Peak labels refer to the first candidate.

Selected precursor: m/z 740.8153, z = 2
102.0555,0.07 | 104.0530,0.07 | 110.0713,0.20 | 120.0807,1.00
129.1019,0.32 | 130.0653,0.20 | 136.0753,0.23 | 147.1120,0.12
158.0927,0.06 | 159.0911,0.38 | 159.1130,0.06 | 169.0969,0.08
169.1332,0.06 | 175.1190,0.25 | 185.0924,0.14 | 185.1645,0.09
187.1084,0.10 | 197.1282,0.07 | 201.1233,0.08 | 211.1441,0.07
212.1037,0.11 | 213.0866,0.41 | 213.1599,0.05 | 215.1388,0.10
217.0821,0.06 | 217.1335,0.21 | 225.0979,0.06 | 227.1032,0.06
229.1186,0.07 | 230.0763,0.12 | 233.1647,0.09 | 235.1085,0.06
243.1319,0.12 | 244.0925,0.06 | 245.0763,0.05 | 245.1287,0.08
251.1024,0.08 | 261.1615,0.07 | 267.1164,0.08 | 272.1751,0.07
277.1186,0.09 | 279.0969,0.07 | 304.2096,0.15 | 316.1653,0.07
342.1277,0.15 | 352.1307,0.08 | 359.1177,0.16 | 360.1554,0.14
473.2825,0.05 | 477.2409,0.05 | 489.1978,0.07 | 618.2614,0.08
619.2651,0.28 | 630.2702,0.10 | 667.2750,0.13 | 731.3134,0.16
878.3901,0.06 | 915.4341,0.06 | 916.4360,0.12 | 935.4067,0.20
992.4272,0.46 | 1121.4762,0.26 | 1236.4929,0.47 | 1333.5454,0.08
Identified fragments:
120.0807 immonium F
1236.4929 y10
992.4272 y8
213.0866 int PD
1121.4762 y9
175.1190 y1
217.1335 a2
935.4067 y7
731.3134 y5
359.1177 int DEGG
342.1277 int PDE
360.1554 b3
185.0924 int PD-CO
667.2750 y11++
630.2702 y4
245.1287 b2
1333.5454 y11
489.1978 b4
102.0555 immonium E
878.3901 y6
217.0821 int DE-CO
244.0925 int EGG
158.0927 y1-NH3
245.0763 int DE
Proposed peptide: FPDEGGFTC[+58.0055]FFR (prob. 0.99)
Molecular formula: C69H89N15O20S
Theoretical neutral mass: 1479.6129 Da
Precursor error: +2.1 ppm
Explained intensity: 53%
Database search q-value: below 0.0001
Taxon: Callithrix jacchus
Neutral mass: 1479.616 Da
Residues the ladder does not order: C9-F11

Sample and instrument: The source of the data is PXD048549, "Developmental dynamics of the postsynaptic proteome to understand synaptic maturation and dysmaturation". The study's record names Callithrix jacchus and Mus musculus. The study tracks how the protein composition of the postsynaptic density changes during brain development in mice (2 to 12 weeks) and common marmosets (0 to 24 months) using label-free proteomics of purified postsynaptic density fractions. This dataset holds a single marmoset brain run, so it supports no within-dataset comparison. Experimental condition: health: normal; time: adult; extract: postsynaptic density fraction. Digestion was done with trypsin. The instrument was Q Exactive HF-X, and the fragmentation method was HCD.